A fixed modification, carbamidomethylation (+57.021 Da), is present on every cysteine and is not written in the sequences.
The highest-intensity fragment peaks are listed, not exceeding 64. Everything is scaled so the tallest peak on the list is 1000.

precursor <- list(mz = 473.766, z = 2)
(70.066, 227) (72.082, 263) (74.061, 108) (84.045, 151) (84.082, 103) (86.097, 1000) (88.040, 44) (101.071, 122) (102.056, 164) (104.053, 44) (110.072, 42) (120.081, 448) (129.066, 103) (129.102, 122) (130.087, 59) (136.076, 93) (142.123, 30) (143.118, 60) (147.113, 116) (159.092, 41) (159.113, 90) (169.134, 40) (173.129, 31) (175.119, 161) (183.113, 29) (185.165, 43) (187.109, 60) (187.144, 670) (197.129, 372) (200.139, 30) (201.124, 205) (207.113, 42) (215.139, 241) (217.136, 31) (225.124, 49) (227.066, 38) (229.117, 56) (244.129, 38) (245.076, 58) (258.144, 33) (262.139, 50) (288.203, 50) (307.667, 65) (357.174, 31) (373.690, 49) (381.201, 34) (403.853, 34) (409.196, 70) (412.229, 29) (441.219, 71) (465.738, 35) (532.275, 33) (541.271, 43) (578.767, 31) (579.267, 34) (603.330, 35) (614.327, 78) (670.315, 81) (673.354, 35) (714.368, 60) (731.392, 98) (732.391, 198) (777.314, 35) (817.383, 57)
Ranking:
1. TLSIDELR [65%]
Observed mass: 945.517 Da
Peaks accounted for: 74.061 -> a1+ | 84.045 -> Imm-E-H2O | 86.097 -> Imm-L/I | 88.040 -> Imm-D | 102.056 -> Imm-E | 173.129 -> internal-LS-CO | 175.119 -> y1+ | 183.113 -> internal-LS-H2O | 187.144 -> a2+ | 197.129 -> b2-H2O+ | 201.124 -> internal-LS | 215.139 -> b2+ | 227.066 -> internal-DE-H2O | 229.117 -> internal-ID | 245.076 -> internal-DE | 288.203 -> y2+ | 532.275 -> y4+ | 732.391 -> y6+

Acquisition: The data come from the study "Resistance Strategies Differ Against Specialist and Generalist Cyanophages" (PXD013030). Sample details: organism: Synechococcus; treatment: cyanophage infection. Proteins were digested with trypsin. Mass spectrometer: Q Exactive. Fragmentation method: HCD.